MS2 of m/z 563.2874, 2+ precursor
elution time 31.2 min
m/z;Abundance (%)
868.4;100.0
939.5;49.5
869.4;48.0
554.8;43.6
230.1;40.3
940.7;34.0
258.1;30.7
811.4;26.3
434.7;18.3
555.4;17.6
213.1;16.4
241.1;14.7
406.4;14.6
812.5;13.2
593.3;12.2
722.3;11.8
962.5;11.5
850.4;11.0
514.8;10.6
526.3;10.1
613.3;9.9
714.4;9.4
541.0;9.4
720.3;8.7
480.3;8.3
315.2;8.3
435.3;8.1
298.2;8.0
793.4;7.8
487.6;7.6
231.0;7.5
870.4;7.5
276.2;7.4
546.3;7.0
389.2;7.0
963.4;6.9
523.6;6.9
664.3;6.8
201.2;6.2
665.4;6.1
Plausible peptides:
- WAGPTSHLEK: 0.99
Modifications: none
Monoisotopic mass: 1124.5615 Da
Cleavages seen: 8 of 9
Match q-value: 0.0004
Neutral mass: 1124.560 Da
Labelled peaks: y2 (276.2), y3 (389.2), y4 (526.3), y5 (613.3), y6 (714.4), y7 (811.4), y7^2 (406.4), y8 (868.4), y8^2 (434.7), y9 (939.5), b2 (258.1), b3 (315.2), b8 (850.4), y7-H2O (793.4), b2-NH3 (241.1), a2 (230.1), y5-H2O^2 or b3-NH3 (298.2), y7 isotope (812.5), y8 isotope (869.4), y9 isotope (940.7)

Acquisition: The sample originates from Arabidopsis thaliana. Sample conditions: genotype: DCS5 overexpression (YFP tag); treatment: immunoprecipitation bait DCS5 (YFP tag). The protease here was trypsin. The instrument was Orbitrap Fusion, and the fragmentation method was HCD. Expect fragment mass errors of up to 0.5 m/z.